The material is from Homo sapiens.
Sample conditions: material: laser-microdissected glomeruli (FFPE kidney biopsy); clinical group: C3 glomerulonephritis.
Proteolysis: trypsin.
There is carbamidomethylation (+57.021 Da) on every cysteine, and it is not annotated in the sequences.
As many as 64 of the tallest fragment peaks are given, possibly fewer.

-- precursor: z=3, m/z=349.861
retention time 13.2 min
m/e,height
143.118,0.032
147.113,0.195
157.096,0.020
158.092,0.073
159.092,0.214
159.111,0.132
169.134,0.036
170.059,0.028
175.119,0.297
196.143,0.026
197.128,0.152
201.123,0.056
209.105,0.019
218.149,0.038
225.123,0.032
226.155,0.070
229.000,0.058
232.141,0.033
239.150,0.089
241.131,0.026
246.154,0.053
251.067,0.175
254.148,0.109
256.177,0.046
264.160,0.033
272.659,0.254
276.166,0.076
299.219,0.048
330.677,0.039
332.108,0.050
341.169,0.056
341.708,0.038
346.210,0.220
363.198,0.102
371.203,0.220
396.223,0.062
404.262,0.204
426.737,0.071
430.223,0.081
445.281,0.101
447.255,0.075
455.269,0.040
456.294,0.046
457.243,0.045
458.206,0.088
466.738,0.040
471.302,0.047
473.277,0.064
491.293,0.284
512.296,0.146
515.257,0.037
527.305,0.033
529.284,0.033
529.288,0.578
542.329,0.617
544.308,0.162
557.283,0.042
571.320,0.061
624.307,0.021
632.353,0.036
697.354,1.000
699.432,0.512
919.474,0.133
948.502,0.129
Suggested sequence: VRDWSTRK [confident]
Calculated monoisotopic mass: 1046.5621 Da
Explained intensity: 26%
Bonds covered: 6 of 7
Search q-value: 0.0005
Source protein: Scaffold protein ILK (ILK, Q13418)
Protein's organism: Homo sapiens
Measured neutral mass: 1046.561 Da
Marked peaks: 147.113 [y1], 159.092 [imm. W], 239.150 [b2-NH3], 256.177 [b2], 330.677 [y5-NH3^2], 371.203 [b3], 404.262 [y3], 491.293 [y4], 529.288 [a4], 557.283 [b4], 948.502 [y7]